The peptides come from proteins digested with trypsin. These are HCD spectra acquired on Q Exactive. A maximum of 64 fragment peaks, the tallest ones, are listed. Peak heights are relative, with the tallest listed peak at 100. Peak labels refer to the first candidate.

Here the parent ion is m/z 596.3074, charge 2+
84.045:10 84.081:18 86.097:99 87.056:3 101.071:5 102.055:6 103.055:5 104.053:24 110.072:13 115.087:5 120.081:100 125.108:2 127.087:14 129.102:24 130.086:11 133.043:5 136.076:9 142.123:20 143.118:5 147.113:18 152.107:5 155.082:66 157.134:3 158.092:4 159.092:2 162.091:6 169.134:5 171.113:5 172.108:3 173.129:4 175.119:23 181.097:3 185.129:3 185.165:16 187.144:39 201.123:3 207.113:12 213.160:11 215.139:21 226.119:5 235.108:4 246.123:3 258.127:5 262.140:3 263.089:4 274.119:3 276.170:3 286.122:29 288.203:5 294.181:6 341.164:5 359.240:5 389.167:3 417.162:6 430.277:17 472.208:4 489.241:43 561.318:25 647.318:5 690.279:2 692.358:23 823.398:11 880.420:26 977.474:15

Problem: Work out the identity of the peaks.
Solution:
86.097 imm L/I
104.053 imm M
127.087 int. PG-CO
155.082 int. PG
157.134 int. AL-CO
158.092 y1-NH3
175.119 y1
185.129 int. AL
187.144 a2
215.139 b2
263.089 int. MM
286.122 int. PGM
288.203 y2
294.181 b3-H2O
359.240 y3
417.162 int. PGMM
430.277 y4
489.241 y9(2+)
561.318 y5
692.358 y6
823.398 y7
880.420 y8
977.474 y9

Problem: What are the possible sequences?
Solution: ITPGMMMAALR
Reliability: 99%

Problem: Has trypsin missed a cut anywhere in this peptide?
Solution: The peptide contains none.